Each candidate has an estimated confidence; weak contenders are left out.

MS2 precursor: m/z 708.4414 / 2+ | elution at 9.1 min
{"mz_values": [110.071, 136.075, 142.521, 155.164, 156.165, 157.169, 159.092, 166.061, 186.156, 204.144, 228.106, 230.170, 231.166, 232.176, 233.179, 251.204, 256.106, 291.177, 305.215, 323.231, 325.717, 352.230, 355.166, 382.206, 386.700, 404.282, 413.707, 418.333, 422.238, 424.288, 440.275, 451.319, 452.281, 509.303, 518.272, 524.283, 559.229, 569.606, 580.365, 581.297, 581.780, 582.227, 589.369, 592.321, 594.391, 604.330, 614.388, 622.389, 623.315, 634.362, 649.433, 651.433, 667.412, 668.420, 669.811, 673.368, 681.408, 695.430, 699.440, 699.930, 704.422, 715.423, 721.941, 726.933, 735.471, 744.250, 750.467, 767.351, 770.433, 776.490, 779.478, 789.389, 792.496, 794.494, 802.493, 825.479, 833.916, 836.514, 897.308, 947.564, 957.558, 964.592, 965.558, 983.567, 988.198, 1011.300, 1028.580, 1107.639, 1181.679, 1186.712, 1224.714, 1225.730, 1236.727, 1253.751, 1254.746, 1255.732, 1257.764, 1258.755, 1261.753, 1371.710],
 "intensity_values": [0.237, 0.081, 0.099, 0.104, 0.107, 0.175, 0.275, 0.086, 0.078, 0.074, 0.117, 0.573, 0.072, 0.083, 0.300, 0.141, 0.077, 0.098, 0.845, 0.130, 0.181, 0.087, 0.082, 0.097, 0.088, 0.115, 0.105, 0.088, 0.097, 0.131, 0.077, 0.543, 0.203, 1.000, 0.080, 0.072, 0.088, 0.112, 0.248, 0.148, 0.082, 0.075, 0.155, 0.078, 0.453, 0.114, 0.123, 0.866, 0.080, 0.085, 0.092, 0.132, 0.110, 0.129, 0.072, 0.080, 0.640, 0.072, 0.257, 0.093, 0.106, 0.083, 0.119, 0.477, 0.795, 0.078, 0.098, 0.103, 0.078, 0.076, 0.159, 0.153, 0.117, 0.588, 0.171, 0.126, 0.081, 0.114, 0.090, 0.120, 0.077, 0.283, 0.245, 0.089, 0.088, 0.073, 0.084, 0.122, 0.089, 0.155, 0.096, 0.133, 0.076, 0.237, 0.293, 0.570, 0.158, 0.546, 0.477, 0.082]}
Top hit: [TMTpro]-FGILTEK[TMTpro] (prob. 0.99)
Modifications: a TMTpro tag on the N-terminus and a TMTpro tag on K7; Formula: C54[13C]14H112N10[15N]4O17; Calculated monoisotopic mass: 1414.8681 Da; Share of listed intensity explained: 40%; Cleavages seen: 6 of 6; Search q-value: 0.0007; From protein: Electron transfer flavoprotein-ubiquinone oxidoreductase, mitochondrial (ETFDH, Q16134); Location: 147-153; Measured neutral mass: 1414.868 Da; Order taken from the database: none
What each peak is: cleaved tag at 305.215, a1 at 424.288, y1 at 451.319, b1 at 452.281, b2 at 509.303, y2 at 580.365, a3 at 594.391, b3 at 622.389, y3 at 681.408, precursor-H2O^2 at 699.440, precursor-NH3^2 at 699.930, b4 at 735.471, y4-H2O at 776.490, y4 at 794.494, b5 at 836.514, b6-H2O at 947.564, y6 at 964.592, b6 at 965.558

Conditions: The sample was sourced from Homo sapiens. The sample: run type: fraction series; material: spinal cord tissue; extract: high-pH reversed-phase peptide fraction; fraction: 23. Protease used: trypsin. Instrument = Orbitrap Astral; fragmentation = HCD.